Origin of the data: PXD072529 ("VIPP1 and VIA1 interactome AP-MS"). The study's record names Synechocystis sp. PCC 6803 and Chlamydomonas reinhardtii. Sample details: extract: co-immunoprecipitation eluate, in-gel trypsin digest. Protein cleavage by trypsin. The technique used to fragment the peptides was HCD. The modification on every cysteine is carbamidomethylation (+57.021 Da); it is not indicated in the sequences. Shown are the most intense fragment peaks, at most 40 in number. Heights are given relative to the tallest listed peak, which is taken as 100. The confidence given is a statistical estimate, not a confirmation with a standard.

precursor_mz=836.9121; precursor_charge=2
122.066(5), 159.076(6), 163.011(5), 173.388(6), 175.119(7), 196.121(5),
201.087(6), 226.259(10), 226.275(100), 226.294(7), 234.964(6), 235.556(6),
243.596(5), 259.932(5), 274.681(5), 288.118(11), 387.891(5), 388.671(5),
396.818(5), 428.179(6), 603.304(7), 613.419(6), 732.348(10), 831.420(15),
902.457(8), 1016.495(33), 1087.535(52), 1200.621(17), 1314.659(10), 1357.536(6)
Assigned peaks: 159.076: b2 | 175.119: y1 | 201.087: int EA | 288.118: b3 | 603.304: y5 | 732.348: y6 | 831.420: y7 | 902.457: y8 | 1016.495: y9 | 1087.535: y10 | 1200.621: y11 | 1314.659: y12
Match: TGEANLANAVEELGER (high)
Formula: C68H113N21O28
Intensity explained: 48%
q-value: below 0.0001
Taxon: Chlamydomonas reinhardtii